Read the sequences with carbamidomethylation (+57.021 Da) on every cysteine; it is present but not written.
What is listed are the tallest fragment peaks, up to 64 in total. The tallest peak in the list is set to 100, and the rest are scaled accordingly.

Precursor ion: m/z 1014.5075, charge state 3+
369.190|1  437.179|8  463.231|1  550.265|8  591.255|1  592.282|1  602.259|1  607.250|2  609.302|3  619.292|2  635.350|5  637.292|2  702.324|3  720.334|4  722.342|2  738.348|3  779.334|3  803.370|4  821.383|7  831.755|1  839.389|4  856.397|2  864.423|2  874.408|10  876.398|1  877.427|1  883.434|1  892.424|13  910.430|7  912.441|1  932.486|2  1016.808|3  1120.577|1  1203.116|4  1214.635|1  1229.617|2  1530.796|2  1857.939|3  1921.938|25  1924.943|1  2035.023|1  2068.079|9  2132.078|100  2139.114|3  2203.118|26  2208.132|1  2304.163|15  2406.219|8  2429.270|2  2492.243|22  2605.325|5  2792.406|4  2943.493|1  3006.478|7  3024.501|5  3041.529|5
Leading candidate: SYWLSTTAPLPM[+15.9949]M[+15.9949]PVAEEEIKPYISR - probable
Mods: oxidation on M12 and oxidation on M13
Elemental formula: C138H213N31O42S2
Intensity explained: 78%
Cleavages seen: 10 of 25
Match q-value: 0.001
Protein: Collagen alpha-2(IV) chain (Col4a2, P08122)
Protein positions: 1559-1584
Stretches of unproven order: S1-W3, P11-M13, P14-K21, P22-R26
Peak annotations: b3 at 437.179; internal YWL at 463.231; b4 at 550.265; a5 at 609.302; b5-H2O at 619.292; y5 at 635.350; b5 at 637.292; b6-H2O at 720.334; b6 at 738.348; b7-H2O at 821.383; b7 at 839.389; b8-H2O at 892.424; b8 at 910.430; b10 at 1120.577; y21++ at 1203.116; y13 at 1530.796; y16-CH4SO at 1857.939; y16 at 1921.938; y17 at 2035.023; y18-CH4SO at 2068.079; y18 at 2132.078; y19-CH4SO at 2139.114; y19 at 2203.118; y20 at 2304.163; y22 at 2492.243; y23 at 2605.325

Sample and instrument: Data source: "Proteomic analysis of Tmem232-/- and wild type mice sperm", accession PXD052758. Sample species: Mus musculus. Proteins were cut into peptides with trypsin. Measured on timsTOF Pro. Processing: isotope clusters collapsed and converted to charge 1; other peaks left as measured.